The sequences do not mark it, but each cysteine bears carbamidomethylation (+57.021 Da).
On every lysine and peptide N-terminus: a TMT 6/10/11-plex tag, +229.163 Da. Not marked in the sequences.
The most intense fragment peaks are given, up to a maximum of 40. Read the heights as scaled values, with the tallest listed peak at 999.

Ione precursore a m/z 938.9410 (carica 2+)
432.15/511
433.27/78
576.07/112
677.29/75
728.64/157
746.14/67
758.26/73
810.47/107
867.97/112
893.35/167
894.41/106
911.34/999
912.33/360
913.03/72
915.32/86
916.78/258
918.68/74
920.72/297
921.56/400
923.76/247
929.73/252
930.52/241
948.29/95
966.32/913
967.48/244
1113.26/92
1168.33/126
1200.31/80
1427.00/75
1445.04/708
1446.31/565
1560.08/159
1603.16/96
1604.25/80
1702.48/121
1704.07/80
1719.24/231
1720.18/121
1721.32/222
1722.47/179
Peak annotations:
m/z 810.47: y7+
m/z 911.34: y8+ +T
m/z 1113.26: y10+ +SD
m/z 1200.31: y11+ +S
m/z 432.15: b2+ +SD
m/z 576.07: b4+ +GS
m/z 677.29: b5+ +T
m/z 966.32: b8+ +SSD
m/z 1168.33: b10+ +TT
m/z 1702.48: b15+
m/z 893.35: y8-H2O+
m/z 746.14: b6-H2O+
m/z 948.29: b8-H2O+
m/z 929.73: precursor-H2O++
m/z 433.27: b2+ iso1
m/z 894.41: y8-H2O+ iso1
m/z 912.33: y8+ iso1
m/z 967.48: b8+ iso1
Hits:
- SDGSTSSDTTSNSFVR	very strong, 99%
PTMs: only the fixed ones
Matched intensity: 50%
Bonds covered: 8 of 15
Measured neutral mass: 1875.867 Da
Order not shown by the fragments: S1-D2, G3-S4, S7-D8, S11-V15

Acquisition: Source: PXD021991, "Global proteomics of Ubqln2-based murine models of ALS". Species listed for the study: Homo sapiens and Mus musculus. Sample conditions: material: hippocampus; tmt channels: Ubqln2 knockout and wild type littermates mixed; method: TMT10-plex SPS-MS3, Orbitrap Fusion; fraction: 6. Protease for the digest: trypsin. Fragmented by CID. Fragment tolerance: 0.5 m/z.